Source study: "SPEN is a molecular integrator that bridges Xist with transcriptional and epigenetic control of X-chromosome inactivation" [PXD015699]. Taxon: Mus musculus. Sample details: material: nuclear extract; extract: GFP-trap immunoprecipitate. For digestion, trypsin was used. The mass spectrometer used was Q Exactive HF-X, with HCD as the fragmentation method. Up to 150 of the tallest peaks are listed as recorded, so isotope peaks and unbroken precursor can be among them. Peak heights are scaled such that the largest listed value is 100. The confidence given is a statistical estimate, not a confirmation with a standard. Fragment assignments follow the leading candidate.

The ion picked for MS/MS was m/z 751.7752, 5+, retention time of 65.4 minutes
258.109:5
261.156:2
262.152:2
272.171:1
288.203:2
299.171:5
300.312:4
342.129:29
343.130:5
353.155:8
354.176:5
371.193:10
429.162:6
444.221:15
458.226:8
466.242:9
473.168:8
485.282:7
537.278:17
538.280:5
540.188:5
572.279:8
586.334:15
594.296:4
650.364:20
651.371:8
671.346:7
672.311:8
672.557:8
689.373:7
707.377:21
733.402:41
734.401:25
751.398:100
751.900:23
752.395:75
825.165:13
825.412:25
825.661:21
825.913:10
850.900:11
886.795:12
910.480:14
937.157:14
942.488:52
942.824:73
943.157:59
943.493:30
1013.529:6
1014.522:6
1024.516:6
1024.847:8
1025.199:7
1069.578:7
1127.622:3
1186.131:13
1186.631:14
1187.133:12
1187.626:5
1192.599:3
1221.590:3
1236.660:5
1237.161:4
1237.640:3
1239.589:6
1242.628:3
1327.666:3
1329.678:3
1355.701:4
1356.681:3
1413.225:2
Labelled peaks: 444.221 y4, 572.279 y5, 671.346 y6, 1013.529 y9, 1355.701 y12, 1186.131 y21++, 1236.660 y22++, 1413.225 y26++, 942.488 y26+++, 1024.516 y28+++, 371.193 b3, 458.226 b4, 342.129 int. PED, 354.176 int. PAGQ, 429.162 int. SPED, 473.168 int. PEDM, 343.130 int. PED M+1, 942.824 y26+++ M+1, 943.157 y26+++ M+2, 943.493 y26+++ M+3, 1024.847 y28+++ M+1, 1186.631 y21++ M+1, 1187.133 y21++ M+2, 1187.626 y21++ M+3, 1237.161 y22++ M+1
Peptide matches:
* LQESPEDMPAGQTPHTIVLFAHNDLVDKVQPGDR | 0.90
Mods: none
Calculated mass: 3753.8421 Da
Mass error: -0.7 ppm
Explained intensity: 40%
Backbone bonds with an ion: 11 of 33
Protein: DNA replication licensing factor MCM4 (Mcm4, P49717)
Residues: 353-386
Protein's organism: Mus musculus
Observed mass: 3753.840 Da
Order not shown by the fragments: L1-E3, P5-E6, D7-M8, P9-Q12, P14-H22, N23-L25, V26-K28, P31-R34